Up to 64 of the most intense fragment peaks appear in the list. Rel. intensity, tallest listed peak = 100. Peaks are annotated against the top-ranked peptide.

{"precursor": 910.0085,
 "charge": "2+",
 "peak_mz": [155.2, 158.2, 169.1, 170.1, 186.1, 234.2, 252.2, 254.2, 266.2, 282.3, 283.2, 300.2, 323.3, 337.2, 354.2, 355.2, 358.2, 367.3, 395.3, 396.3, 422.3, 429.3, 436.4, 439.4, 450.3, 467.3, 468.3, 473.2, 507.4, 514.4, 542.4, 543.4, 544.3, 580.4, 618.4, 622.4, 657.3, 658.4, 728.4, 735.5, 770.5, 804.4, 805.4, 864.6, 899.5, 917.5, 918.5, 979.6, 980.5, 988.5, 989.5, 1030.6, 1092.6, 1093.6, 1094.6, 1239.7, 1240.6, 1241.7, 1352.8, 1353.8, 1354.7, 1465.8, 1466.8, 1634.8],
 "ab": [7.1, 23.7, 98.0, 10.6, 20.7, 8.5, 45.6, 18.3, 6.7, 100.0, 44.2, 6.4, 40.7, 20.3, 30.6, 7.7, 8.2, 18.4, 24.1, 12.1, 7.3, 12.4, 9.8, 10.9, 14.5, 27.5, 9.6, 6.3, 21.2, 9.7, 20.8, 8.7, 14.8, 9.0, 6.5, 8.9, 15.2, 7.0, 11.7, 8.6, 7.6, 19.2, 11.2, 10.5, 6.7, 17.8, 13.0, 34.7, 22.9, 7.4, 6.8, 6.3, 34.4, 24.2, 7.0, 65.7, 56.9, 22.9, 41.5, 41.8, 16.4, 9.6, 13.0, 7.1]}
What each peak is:
155.2: y1
158.2: a2
169.1: b2-NH3
186.1: b2
234.2: y2-H2O
252.2: y2
266.2: b3-NH3
323.3: y3
337.2: b4-NH3
354.2: b4
355.2: b4 13C
436.4: y4
439.4: a5
450.3: b5-NH3
467.3: b5
468.3: b5 13C
507.4: y5
580.4: b6
622.4: y6
735.5: y7
864.6: y8
979.6: y9
980.5: y9 13C
1092.6: y10
1093.6: y10 13C
1239.7: y11
1240.6: y11 13C
1352.8: y12
1353.8: y12 13C
1465.8: y13
Putative IDs:
- NAPAIIFIDELDAIAPK[Label:13C(6)15N(2)]	0.99
Mass error: +0.3 ppm
Backbone bonds with an ion: 14 of 16
Order not fixed by the main ion series: N1-A2, P3-A4

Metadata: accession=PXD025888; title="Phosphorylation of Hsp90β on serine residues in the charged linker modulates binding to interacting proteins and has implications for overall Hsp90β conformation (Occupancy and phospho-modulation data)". The sample analysed here came from Homo sapiens. MS used: Orbitrap Fusion. Fragments were measured at unit resolution, so match them within 0.5 m/z.